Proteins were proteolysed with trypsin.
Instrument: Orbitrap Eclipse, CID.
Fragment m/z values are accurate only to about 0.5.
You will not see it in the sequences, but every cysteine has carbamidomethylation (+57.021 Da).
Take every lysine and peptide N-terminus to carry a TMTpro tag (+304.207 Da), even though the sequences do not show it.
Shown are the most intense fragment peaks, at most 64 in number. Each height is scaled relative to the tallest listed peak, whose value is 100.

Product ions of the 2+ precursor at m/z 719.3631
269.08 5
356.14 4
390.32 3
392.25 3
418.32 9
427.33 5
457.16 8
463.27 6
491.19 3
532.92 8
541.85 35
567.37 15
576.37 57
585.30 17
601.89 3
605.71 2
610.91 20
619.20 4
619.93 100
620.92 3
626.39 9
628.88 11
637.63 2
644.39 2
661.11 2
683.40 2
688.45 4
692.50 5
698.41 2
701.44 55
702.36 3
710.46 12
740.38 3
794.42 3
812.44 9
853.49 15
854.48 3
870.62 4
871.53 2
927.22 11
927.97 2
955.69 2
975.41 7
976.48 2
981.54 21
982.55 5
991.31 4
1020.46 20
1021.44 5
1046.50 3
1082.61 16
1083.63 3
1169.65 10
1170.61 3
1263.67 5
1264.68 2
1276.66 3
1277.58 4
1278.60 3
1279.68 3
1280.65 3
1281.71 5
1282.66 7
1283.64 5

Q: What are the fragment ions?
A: 269.08: y2 | 356.14: y3 | 457.16: y4 | 585.30: y5 | 698.41: y6 | 812.44: y8 | 975.41: y9 | 1046.50: y10 | 392.25: b1 | 463.27: b2 | 626.39: b3 | 683.40: b4 | 740.38: b5 | 853.49: b6 | 981.54: b7 | 1082.61: b8 | 1169.65: b9 | 794.42: y8-H2O | 710.46: p-H2O++ | 854.48: b6 isotope | 976.48: y9 isotope | 982.55: b7 isotope | 1083.63: b8 isotope | 1170.61: b9 isotope

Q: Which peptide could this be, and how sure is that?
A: SAYGGLQTSSY
Confidence: 99%

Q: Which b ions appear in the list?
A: b1, b2, b3, b4, b5, b6, b7, b8 and b9.

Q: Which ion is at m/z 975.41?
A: m/z: 975.41 | Ion: y9 | Description: the last 9 residues (YGGLQTSSY), charge 1+

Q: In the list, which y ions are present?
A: y2, y3, y4, y5, y6, y8, y9 and y10.